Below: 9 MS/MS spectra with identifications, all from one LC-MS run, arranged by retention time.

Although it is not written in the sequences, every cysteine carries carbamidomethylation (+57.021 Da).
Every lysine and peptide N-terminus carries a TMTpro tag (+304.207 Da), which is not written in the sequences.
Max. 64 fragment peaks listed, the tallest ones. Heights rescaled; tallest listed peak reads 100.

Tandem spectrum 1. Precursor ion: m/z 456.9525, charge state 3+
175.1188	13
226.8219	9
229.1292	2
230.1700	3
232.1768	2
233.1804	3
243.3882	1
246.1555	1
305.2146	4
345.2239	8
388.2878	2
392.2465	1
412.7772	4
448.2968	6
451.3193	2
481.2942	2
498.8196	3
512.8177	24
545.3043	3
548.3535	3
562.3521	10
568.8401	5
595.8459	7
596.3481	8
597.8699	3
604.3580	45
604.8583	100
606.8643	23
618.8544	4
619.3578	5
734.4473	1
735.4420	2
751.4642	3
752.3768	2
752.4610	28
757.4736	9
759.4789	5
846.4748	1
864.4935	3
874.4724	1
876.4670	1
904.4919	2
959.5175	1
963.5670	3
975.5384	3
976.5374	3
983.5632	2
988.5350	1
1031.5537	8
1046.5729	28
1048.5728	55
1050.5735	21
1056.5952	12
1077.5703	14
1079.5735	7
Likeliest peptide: SKAEVAR
Confidence: 90%
Also possible: none
Calculated monoisotopic mass: 1367.8382 Da; Matched intensity: 15%; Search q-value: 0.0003; Precursor neutral mass: 1367.836 Da
Interpreted peaks:
ion	m/z
y1	175.1188
y2-NH3	229.1292
y2	246.1555
tag ion	305.2146
y3	345.2239
b1	392.2465
b2 2+	412.7772
b3 2+	448.2968
b4 2+	512.8177
y5	545.3043
b5 2+	562.3521
b6 2+	597.8699

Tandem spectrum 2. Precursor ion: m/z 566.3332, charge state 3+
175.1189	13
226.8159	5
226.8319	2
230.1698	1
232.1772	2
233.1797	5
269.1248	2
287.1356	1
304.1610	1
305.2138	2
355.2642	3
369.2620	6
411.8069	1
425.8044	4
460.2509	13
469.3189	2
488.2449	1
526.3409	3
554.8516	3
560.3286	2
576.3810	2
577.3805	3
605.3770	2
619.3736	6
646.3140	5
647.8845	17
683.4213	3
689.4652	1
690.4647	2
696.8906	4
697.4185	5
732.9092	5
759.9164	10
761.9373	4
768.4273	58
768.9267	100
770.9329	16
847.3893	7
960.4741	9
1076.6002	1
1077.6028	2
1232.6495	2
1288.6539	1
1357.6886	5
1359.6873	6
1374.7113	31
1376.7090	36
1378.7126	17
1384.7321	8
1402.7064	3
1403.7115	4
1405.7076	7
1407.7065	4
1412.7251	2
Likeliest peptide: KISNGEGVER
Confidence: 99%
Also possible: none
Calculated monoisotopic mass: 1695.9765 Da; Matched intensity: 23%; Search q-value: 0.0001; Precursor neutral mass: 1695.978 Da
Interpreted peaks:
ion	m/z
y1	175.1189
y2-NH3	287.1356
y2	304.1610
tag ion	305.2138
b1 2+	369.2620
b2 2+	425.8044
y4	460.2509
b3 2+	469.3189
b4 2+	526.3409
b5 2+	554.8516
precursor-H2O 3+	560.3286
b6 2+	619.3736
y6	646.3140
b7 2+	647.8845
b8 2+	697.4185
b9 2+	761.9373
y8	847.3893
y9	960.4741

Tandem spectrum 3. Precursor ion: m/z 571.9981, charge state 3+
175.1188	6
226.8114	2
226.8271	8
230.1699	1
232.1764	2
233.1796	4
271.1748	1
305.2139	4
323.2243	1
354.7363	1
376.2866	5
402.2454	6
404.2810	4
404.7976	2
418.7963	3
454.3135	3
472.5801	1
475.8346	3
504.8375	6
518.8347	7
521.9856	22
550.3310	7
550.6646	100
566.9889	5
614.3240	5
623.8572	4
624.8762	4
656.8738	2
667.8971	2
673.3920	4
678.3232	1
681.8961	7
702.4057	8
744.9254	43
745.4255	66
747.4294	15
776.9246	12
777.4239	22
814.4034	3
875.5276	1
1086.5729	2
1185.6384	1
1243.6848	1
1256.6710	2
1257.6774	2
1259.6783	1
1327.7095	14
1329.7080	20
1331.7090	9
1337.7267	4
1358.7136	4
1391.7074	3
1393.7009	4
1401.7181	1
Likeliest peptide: VKAEM(+15.99)ENLR
Confidence: 90%
Also possible: none
Calculated monoisotopic mass: 1712.9740 Da; Matched intensity: 32%; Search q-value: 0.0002; Precursor neutral mass: 1712.972 Da
Interpreted peaks:
ion	m/z
y1	175.1188
y2-NH3	271.1748
tag ion	305.2139
a1	376.2866
y3	402.2454
b1	404.2810
b2 2+	418.7963
b3 2+	454.3135
b4 2+	518.8347
precursor-CH4SO 3+	550.6646
y5-CH4SO	614.3240
b6 2+	656.8738
y5	678.3232
y7-CH4SO	814.4034

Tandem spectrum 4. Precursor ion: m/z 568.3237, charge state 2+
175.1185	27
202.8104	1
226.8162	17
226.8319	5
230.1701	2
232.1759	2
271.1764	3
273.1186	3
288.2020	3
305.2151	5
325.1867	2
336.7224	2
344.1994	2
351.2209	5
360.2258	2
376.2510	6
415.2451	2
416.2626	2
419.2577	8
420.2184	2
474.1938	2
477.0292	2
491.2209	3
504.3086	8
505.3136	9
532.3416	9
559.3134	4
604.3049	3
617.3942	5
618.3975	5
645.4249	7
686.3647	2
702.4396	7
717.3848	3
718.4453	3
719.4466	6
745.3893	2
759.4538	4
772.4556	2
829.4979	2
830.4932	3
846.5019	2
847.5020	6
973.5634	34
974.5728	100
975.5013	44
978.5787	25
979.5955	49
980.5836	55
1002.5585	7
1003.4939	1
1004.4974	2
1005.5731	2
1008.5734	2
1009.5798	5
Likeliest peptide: NLLGSGDR
Confidence: 99%
Also possible: none
Calculated monoisotopic mass: 1134.6318 Da; Matched intensity: 15%; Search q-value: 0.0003; Precursor neutral mass: 1134.633 Da
Interpreted peaks:
ion	m/z
y1	175.1185
y2-NH3	273.1186
tag ion	305.2151
b1	419.2577
y5-NH3	474.1938
y5	491.2209
b2	532.3416
precursor-H2O 2+	559.3134
y6	604.3049
b3	645.4249
y7	717.3848
b5-NH3	772.4556
b6	846.5019

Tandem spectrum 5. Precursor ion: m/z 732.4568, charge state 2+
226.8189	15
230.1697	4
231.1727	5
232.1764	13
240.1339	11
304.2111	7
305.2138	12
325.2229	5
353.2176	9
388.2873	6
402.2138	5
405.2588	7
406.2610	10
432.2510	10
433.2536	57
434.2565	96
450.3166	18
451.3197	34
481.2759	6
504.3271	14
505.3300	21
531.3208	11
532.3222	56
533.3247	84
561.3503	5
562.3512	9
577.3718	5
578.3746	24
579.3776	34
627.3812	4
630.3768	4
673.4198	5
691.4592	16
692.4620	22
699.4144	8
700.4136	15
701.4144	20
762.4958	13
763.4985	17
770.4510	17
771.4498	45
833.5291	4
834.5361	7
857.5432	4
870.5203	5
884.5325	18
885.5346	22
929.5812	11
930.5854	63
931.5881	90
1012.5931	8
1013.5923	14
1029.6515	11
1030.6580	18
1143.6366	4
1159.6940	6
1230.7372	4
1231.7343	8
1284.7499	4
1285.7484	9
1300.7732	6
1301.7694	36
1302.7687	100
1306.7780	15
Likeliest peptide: EVPAAIQK
Confidence: 99%
Also possible: none
Calculated monoisotopic mass: 1462.9005 Da; Matched intensity: 44%; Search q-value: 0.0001; Precursor neutral mass: 1462.899 Da
Interpreted peaks:
ion	m/z
PAA internal	240.1339
tag ion	305.2138
PAAI internal	353.2176
a1	406.2610
b1	434.2565
y1	451.3197
PAAIQ internal	481.2759
a2	505.3300
b2	533.3247
y2-NH3	562.3512
y2	579.3776
b3	630.3768
a4	673.4198
y3	692.4620
b4	701.4144
y4	763.4985
y5	834.5361
a6	857.5432
b6	885.5346
y6	931.5881
b7	1013.5923
y7	1030.6580

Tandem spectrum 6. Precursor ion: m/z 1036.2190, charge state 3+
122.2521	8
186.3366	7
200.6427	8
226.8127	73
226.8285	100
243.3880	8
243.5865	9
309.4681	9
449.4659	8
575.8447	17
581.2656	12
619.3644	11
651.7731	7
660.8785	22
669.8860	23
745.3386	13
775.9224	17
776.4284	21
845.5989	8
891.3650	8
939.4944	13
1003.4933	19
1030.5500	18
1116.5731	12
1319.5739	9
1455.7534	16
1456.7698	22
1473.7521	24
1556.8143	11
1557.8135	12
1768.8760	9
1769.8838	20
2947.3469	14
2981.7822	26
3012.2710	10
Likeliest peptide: KHFESTPDTPEIIATIHGEGYR
Confidence: 90%
Also possible: none
Calculated monoisotopic mass: 3105.6380 Da; Matched intensity: 37%; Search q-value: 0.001; Precursor neutral mass: 3105.635 Da
Interpreted peaks:
ion	m/z
b4 2+	575.8447
y5	581.2656
b5 2+	619.3644
b6-H2O 2+	660.8785
b6 2+	669.8860
b8 2+	775.9224
b8 2+ iso1	776.4284
b11 2+	939.4944
y9	1003.4933
precursor-NH3 3+	1030.5500
y10	1116.5731
y13	1455.7534
y14	1556.8143
y14 iso1	1557.8135
y16	1768.8760

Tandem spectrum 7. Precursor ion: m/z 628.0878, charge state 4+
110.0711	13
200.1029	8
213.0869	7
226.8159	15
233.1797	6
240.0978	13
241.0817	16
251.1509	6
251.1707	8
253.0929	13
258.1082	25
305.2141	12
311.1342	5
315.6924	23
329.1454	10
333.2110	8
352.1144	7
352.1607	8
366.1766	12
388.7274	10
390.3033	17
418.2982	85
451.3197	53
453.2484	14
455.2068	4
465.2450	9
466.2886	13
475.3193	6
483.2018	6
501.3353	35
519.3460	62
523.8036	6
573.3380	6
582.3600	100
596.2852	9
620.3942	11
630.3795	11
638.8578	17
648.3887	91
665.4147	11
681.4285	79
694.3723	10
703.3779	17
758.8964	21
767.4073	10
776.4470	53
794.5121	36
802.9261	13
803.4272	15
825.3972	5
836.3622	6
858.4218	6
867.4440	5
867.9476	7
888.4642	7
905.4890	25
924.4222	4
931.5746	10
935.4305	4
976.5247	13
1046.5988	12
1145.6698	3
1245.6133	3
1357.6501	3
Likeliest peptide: ITEQEAQEMVDHLVMK
Confidence: 99%
Also possible: none
Calculated monoisotopic mass: 2508.3213 Da; Matched intensity: 85%; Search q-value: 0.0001; Precursor neutral mass: 2508.322 Da
Interpreted peaks:
ion	m/z
Imm-H	110.0711
AQ internal	200.1029
EQ-H2O internal	240.0978
HL internal	251.1509
DH internal	253.0929
EQ internal	258.1082
tag ion	305.2141
QEA-H2O internal	311.1342
QEA internal	329.1454
VDH internal	352.1607
DHL internal	366.1766
a1	390.3033
b1	418.2982
y1	451.3197
VDHL internal	465.2450
y5 2+	466.2886
MVDH internal	483.2018
b2-H2O	501.3353
b2	519.3460
y6 2+	523.8036
y7 2+	573.3380
y2	582.3600
a3	620.3942
b3-H2O	630.3795
y8 2+	638.8578
b3	648.3887
y3	681.4285
y9-H2O 2+	694.3723
y9 2+	703.3779
y10-NH3 2+	758.8964
y10 2+	767.4073
b4	776.4470
y4	794.5121
y11 2+	802.9261
y11 2+ iso1	803.4272
b12 2+	858.4218
y12 2+	867.4440
y12 2+ iso1	867.9476
b5-NH3	888.4642
b5	905.4890
y5	931.5746
b6	976.5247
y6	1046.5988
y7	1145.6698

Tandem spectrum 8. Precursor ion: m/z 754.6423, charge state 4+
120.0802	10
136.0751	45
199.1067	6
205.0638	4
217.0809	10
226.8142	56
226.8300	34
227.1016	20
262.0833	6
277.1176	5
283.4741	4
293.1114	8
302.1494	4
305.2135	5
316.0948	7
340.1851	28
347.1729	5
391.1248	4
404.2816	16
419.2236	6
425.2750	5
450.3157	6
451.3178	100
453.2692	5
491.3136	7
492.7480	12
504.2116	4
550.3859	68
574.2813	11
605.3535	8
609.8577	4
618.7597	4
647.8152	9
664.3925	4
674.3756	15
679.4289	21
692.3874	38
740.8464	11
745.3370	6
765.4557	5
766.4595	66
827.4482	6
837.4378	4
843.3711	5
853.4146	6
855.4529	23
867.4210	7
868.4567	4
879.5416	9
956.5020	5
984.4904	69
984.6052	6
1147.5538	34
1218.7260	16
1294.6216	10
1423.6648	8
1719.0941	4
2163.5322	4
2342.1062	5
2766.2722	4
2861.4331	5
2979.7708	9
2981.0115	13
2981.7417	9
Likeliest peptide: VSGGSYEYFEGM(+15.99)GLPELISEVK
Confidence: 99%
Also possible: none
Calculated monoisotopic mass: 3014.5444 Da; Matched intensity: 71%; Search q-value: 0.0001; Precursor neutral mass: 3014.540 Da
Interpreted peaks:
ion	m/z
Imm-F	120.0802
Imm-Y	136.0751
PE-CO internal	199.1067
GM(+15.99) internal	205.0638
SE internal	217.0809
PE internal	227.1016
GM(+15.99)G internal	262.0833
FE internal	277.1176
YE internal	293.1114
tag ion	305.2135
LPE internal	340.1851
EGM(+15.99)G internal	391.1248
b1	404.2816
y1	451.3178
LPEL internal	453.2692
b2	491.3136
y2	550.3859
b4	605.3535
a5	664.3925
b5-H2O	674.3756
y3	679.4289
b5	692.3874
y4	766.4595
b6-H2O	837.4378
b6	855.4529
y5	879.5416
a7	956.5020
b7	984.4904
b8	1147.5538
y8	1218.7260
b9	1294.6216
b10	1423.6648

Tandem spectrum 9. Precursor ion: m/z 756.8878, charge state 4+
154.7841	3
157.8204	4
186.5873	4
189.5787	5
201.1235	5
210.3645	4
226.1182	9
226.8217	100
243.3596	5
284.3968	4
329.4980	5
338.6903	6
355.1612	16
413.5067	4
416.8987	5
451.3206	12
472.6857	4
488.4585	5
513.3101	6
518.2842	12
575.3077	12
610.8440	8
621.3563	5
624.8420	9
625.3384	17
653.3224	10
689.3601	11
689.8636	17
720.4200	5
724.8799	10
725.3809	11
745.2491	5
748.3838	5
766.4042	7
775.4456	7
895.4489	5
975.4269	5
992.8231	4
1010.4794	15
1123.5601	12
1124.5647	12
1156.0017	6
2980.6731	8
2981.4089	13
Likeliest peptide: AHYVLM(+15.99)NVEAPQEVIDELETTFR
Confidence: 99%
Also possible: none
Calculated monoisotopic mass: 3023.5235 Da; Matched intensity: 41%; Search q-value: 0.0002; Precursor neutral mass: 3023.522 Da
Interpreted peaks:
ion	m/z
b3 2+	338.6903
PQE internal	355.1612
b2	513.3101
b6 2+	518.2842
b7 2+	575.3077
b8 2+	624.8420
y5	653.3224
b9 2+	689.3601
b9 2+ iso1	689.8636
b10 2+	724.8799
b10 2+ iso1	725.3809
y6	766.4042
b4	775.4456
y7	895.4489
y8	1010.4794
y9	1123.5601
y9 iso1	1124.5647

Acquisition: The proteins were cleaved with trypsin. Analysis was carried out on Orbitrap Fusion Lumos.